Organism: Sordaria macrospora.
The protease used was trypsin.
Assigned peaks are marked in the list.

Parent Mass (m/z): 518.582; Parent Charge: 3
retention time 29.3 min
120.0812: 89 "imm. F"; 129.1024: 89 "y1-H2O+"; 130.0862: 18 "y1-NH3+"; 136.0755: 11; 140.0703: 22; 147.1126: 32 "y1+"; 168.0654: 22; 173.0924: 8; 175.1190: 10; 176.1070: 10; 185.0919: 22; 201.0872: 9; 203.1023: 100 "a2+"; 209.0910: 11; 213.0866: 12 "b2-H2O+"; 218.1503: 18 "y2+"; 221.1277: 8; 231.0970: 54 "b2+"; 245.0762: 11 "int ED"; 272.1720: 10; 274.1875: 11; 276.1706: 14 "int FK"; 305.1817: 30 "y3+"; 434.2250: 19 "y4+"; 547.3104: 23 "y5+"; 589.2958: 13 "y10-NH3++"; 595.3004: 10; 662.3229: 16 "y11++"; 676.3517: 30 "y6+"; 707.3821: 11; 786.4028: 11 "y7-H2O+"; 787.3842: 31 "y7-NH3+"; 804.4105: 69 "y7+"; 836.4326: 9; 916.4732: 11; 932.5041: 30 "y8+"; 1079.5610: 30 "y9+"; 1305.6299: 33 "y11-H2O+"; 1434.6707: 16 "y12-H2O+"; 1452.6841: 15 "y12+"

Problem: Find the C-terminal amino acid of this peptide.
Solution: Lysine, symbol K.

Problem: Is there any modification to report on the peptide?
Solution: No.

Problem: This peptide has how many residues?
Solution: A total of 13 residues.

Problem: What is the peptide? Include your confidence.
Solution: TEEDFKQELESAK
Estimated probability: 99%

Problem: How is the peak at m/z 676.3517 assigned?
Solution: It is y6+ at m/z 676.3517: the last 6 residues (ELESAK), charge 1+.